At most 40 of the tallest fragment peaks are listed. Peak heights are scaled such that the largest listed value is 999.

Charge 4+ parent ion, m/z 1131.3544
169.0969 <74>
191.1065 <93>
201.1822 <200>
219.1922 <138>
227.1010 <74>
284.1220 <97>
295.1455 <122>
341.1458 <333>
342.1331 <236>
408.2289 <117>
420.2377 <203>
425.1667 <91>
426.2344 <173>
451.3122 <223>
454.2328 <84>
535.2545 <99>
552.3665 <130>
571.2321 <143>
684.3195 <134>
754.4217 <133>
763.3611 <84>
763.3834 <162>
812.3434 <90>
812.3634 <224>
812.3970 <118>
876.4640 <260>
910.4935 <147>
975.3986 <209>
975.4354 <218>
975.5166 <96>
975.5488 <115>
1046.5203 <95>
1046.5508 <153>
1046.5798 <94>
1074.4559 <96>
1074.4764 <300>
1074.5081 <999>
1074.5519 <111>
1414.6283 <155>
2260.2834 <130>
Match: (+304.21)-DYNDYVPADGIIFFIAPEDTQIPAGSIGGGTLGVSDTK(+304.21), 0.60
Peak labels:
1074.5081  b6
341.1458  internal-PADG
812.3634  b4
451.3122  y1
975.4354  b5
420.2377  b1
426.2344  internal-PAGSI
1414.6283  b10
571.2321  internal-PEDTQ
684.3195  internal-PEDTQI
754.4217  y4
552.3665  y2
408.2289  internal-IFF
284.1220  internal-PAD

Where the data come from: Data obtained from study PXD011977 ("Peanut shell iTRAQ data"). The origin of the sample is Arachis hypogaea. Sample conditions: run type: fraction series; material: shell; extract: high-pH reversed-phase peptide fraction; itraq channels: mixed treatment conditions. Enzyme: trypsin. MS used: TripleTOF 5600.